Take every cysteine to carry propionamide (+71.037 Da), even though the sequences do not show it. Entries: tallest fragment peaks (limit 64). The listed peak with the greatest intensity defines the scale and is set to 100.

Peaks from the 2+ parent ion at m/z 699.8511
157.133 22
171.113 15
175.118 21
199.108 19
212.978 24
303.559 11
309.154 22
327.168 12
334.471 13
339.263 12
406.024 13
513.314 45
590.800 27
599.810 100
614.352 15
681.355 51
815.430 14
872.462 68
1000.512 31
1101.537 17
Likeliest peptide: EAPTQGSNTPLQR
Estimated confidence: 0.99
Modifications: none | Share of listed intensity explained: 70% | Cleavages seen: 7 of 12 | Source protein: Cullin 7 (CUL7, E1BK00) | Precursor neutral mass: 1397.688 Da | Order not shown by the fragments: E1-A2, P3-T4, S7-N8, P10-Q12
Explained peaks: 175.118 (y1), 513.314 (y4), 614.352 (y5), 815.430 (y7), 872.462 (y8), 1000.512 (y9), 599.810 (y11^2), 590.800 (y11-H2O^2), 171.113 (int. PT-CO), 199.108 (int. PT), 309.154 (int. PTQ-H2O), 327.168 (int. PTQ)

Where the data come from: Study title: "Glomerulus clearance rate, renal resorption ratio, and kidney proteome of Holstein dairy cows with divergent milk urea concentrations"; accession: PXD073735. Sampled organism(s): Bos taurus. The sample: strain: German Holstein; material: kidney cortex and medulla; medium: total mixed ration, 15% crude protein. Protein digestion was performed with trypsin. Acquisition instrument: Q Exactive HF.